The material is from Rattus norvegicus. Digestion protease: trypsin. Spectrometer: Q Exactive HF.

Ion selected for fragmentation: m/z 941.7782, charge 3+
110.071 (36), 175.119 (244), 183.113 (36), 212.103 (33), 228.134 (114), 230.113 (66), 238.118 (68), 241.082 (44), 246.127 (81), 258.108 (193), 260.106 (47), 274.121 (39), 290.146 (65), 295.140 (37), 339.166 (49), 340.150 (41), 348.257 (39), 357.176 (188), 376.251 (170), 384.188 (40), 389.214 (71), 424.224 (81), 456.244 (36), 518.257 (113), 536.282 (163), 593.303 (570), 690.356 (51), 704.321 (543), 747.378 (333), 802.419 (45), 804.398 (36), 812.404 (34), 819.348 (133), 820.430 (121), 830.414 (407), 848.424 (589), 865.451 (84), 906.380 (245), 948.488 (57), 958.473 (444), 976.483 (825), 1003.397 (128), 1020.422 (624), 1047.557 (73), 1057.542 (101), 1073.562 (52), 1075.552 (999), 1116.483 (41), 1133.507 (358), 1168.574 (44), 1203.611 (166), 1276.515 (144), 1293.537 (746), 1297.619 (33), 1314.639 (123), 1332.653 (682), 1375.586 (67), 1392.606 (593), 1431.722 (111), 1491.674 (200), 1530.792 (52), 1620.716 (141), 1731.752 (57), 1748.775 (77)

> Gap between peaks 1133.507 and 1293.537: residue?
The residue mass of cysteine (C) with carbamidomethylation is 160.031, which matches the gap of 160.030.

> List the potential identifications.
[+304.2071]-AC[+57.0215]GPGTQVQEVVC[+57.0215]INSDGEEVDR [almost certain, 99%]

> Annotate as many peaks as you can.
175.119 -> y1, 212.103 -> int GPG, 228.134 -> int QV, 230.113 -> int TQ, 246.127 -> int C[+57.0215]I-CO, 258.108 -> int QE, 260.106 -> int VC[+57.0215], 274.121 -> int C[+57.0215]I, 290.146 -> y2, 339.166 -> int VQE-H2O, 348.257 -> a1, 357.176 -> int VQE, 376.251 -> b1, 384.188 -> int PGTQ, 389.214 -> y3, 456.244 -> int VQEV, 518.257 -> y4, 536.282 -> b2, 593.303 -> b3, 690.356 -> b4, 704.321 -> y6, 747.378 -> b5, 819.348 -> y7, 820.430 -> a6, 830.414 -> b6-H2O, 848.424 -> b6, 906.380 -> y8, 948.488 -> a7, 958.473 -> b7-H2O, 976.483 -> b7, 1003.397 -> y9-NH3, 1020.422 -> y9, 1047.557 -> a8, 1057.542 -> b8-H2O, 1075.552 -> b8, 1116.483 -> y10-NH3, 1133.507 -> y10, 1203.611 -> b9, 1276.515 -> y11-NH3, 1293.537 -> y11, 1314.639 -> b10-H2O, 1332.653 -> b10, 1375.586 -> y12-NH3, 1392.606 -> y12, 1431.722 -> b11, 1491.674 -> y13, 1530.792 -> b12, 1620.716 -> y14, 1731.752 -> y15-NH3, 1748.775 -> y15

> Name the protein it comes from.
Thrombospondin type-1 domain-containing protein 7A (Thsd7a, F1MA97), residues 580 to 602.

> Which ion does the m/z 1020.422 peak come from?
You are looking at y9 at m/z 1020.422, which corresponds to the last 9 residues (NSDGEEVDR), charge 1+.